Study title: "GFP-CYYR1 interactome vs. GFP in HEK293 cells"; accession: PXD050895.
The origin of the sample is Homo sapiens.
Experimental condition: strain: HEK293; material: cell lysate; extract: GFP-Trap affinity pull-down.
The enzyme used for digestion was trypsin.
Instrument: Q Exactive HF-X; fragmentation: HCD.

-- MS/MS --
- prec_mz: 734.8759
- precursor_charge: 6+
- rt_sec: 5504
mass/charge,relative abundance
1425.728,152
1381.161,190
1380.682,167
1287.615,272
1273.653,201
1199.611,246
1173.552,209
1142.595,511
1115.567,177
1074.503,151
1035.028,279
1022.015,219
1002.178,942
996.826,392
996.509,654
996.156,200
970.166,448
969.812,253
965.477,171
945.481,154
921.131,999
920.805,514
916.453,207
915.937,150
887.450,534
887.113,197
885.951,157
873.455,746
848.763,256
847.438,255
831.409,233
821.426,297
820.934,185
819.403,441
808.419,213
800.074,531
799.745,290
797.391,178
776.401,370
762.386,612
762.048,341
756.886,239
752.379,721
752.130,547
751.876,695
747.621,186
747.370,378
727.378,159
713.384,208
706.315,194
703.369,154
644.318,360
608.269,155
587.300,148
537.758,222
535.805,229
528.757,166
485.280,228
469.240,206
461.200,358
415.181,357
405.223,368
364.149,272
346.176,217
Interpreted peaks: 535.805 (y8++) | 1425.728 (y11 +PEE) | 713.384 (y11++) | 756.886 (y12++ +S) | 820.934 (y13++ +K) | 1035.028 (y17++) | 1142.595 (y19++ +SQ) | 762.048 (y19+++) | 799.745 (y20+++ +L) | 848.763 (y21+++ +F) | 887.113 (y22+++ +D) | 1380.682 (y23++ +T) | 920.805 (y23+++) | 969.812 (y24+++ +F) | 1002.178 (y25+++ +P) | 415.181 (b4) | 706.315 (b7 +PGH) | 819.403 (b8 +I) | 916.453 (b9 +P) | 1074.503 (b11 +GT) | 537.758 (b11++) | 587.300 (b12++ +V) | 1287.615 (b13 +N) | 644.318 (b13++) | 873.455 (b17++) | 528.757 (b11-H2O++) | 346.176 (internal PFT) | 364.149 (internal FTD) | 405.223 (internal PGHI) | 461.200 (internal PFTD) | 469.240 (internal PGTVN) | 608.269 (internal PFTDF) | 762.386 (internal PEEIRH) | 800.074 (y20+++ M+1) | 887.450 (y22+++ M+1)
Putative IDs: {"DGIEPGHIPGTVNIPFTDFLSQEGLEKSPEEIRHLFQEK": "99%"}
Molecular formula: C198H303N51O63 | Theoretical neutral mass: 4403.2074 Da | Precursor mass error: +1.0 ppm | Share of listed intensity explained: 55% | Bonds covered: 19 of 38 | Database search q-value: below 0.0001 | Precursor neutral mass: 4403.212 Da